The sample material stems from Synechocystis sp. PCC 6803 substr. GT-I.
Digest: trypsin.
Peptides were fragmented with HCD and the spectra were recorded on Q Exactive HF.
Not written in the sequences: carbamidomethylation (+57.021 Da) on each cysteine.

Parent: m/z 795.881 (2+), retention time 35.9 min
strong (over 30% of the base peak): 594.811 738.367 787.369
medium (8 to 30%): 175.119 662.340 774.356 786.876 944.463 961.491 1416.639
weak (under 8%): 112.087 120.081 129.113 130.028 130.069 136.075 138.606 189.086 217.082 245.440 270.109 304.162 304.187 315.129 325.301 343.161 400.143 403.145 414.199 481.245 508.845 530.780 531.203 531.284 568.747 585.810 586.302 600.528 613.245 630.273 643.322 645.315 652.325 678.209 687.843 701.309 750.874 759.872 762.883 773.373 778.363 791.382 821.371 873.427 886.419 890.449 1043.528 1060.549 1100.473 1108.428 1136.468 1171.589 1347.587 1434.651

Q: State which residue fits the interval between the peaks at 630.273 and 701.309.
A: The separation is 71.036, consistent with alanine (A) at residue mass 71.037.

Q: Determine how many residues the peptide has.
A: 14 amino acid residues.

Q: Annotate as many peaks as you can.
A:
175.12: y1 +R
304.16: y2 +E
662.34: y5 +AMR
791.38: y6 +E
890.45: y7 +V
961.49: y8 +A
481.25: y8++
1060.55: y9 +V
530.78: y9++
594.81: y10++ +Q
652.33: y11++ +D
687.84: y12++ +A
738.37: y13++ +T
217.08: b2 +N[Deamidated]T
403.15: b4 +AD
531.20: b5 +Q
630.27: b6 +V
701.31: b7 +A
1416.64: b13
645.32: y5-NH3
773.37: y6-H2O
774.36: y6-NH3
873.43: y7-NH3
944.46: y8-NH3
1043.53: y9-NH3
1171.59: y10-NH3
585.81: y10-H2O++
586.30: y10-NH3++
643.32: y11-H2O++
270.11: b3-H2O
613.25: b6-NH3
189.09: a2
786.88: precursor-H2O++
787.37: precursor-NH3++
315.13: internal ADQ
343.16: internal DQV
414.20: internal ADQV
112.09: immonium R-NH3
129.11: immonium R
531.28: y9++ isotope

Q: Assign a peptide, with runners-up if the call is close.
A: N[Deamidated]TADQVAVEAMRER
Estimated confidence: 0.99

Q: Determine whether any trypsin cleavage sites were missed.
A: missed=1; after R12.

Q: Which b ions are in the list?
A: b2, b4, b5, b6, b7 and b13.